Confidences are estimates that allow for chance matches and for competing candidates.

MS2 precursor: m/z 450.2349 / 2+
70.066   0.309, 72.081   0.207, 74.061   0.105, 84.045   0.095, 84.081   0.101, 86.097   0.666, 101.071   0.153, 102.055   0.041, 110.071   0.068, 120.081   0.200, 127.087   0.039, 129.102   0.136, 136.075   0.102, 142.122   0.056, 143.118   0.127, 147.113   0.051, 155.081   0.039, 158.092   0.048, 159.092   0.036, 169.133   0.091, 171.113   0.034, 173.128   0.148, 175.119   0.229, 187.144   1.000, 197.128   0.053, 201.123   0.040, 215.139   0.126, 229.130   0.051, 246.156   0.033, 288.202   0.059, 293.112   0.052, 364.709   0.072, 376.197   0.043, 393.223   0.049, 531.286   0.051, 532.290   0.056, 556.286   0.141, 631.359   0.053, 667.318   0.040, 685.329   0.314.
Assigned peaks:
187.144  a2
86.097  imm L/I
685.329  y5
175.119  y1
120.081  imm F
556.286  y4
215.139  b2
74.061  a1
136.075  imm Y
84.045  imm E-18
197.128  b2-18
293.112  internal EY
229.130  y2-17
393.223  y3
158.092  y1-17
376.197  y3-17
102.055  imm E
667.318  y5-18
246.156  y2
Possible peptides:
1. TIEYFAR (99%)
PTMs: none; Molecular formula: C42H62N10O12; Monoisotopic mass: 898.4549 Da; Matched intensity: 64%; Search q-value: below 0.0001; Protein match: UDP-glucuronate decarboxylase (PHATRDRAFT_41531, B7GEG7); Residues: 488-494; Species: Phaeodactylum tricornutum; Neutral mass: 898.455 Da; Order not fixed by the main ion series: T1-I2

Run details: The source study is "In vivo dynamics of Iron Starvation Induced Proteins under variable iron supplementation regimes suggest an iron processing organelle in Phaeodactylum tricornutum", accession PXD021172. The sample material stems from Phaeodactylum tricornutum. Conditions of this sample: material: cells. The protease here was trypsin. MS/MS acquired on Q Exactive Plus.